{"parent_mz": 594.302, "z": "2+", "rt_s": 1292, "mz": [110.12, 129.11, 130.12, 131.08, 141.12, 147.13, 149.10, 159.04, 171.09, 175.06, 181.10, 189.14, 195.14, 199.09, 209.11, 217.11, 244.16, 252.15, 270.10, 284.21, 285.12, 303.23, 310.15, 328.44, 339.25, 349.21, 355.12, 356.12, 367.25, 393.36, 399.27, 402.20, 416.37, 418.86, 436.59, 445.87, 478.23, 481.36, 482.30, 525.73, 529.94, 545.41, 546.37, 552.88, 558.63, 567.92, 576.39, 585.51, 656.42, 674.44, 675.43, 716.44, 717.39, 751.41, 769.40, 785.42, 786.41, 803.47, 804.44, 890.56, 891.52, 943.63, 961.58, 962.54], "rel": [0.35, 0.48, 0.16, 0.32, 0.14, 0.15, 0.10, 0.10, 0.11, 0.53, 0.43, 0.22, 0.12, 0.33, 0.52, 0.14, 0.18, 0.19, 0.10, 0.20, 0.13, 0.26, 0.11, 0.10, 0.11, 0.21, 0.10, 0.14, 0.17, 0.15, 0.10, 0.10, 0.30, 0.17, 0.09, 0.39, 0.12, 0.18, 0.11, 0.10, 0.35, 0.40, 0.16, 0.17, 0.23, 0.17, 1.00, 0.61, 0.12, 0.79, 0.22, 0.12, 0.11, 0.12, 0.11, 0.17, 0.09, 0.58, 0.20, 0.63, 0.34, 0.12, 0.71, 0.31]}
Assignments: 175.06: y1+, 303.23: y2+, 416.37: y3+, 545.41: y4+, 674.44: y5+, 803.47: y6+, 890.56: y7+, 445.87: y7++, 961.58: y8+, 481.36: y8++, 529.94: y9++, 656.42: y5-H2O+, 209.11: b2-H2O+, 367.25: b4-H2O+, 199.09: a2+, 270.10: a3+, 585.51: prec-H2O++, 546.37: y4+ isotope, 675.43: y5+ isotope, 804.44: y6+ isotope, 891.52: y7+ isotope, 962.54: y8+ isotope
Peptide: EPASEEELKR
Reliability: high, 99%
Other possibilities: none found
Elemental formula: C49H82N14O20 | Intensity explained: 52% | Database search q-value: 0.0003 | Protein: PROP1-like PPR domain-containing protein (TB927.1.2990, Q4GYS4) | Protein positions: 984-993 | Species: Trypanosoma brucei | Residues the ladder does not order: none

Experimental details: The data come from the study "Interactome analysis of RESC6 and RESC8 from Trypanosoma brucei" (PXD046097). The sample under study is from Trypanosoma brucei. Enzyme used for proteolysis: trypsin. Precursors were fragmented using HCD; instrument: Orbitrap Fusion Lumos. Fragment masses are of low resolution, good to about 0.5 m/z.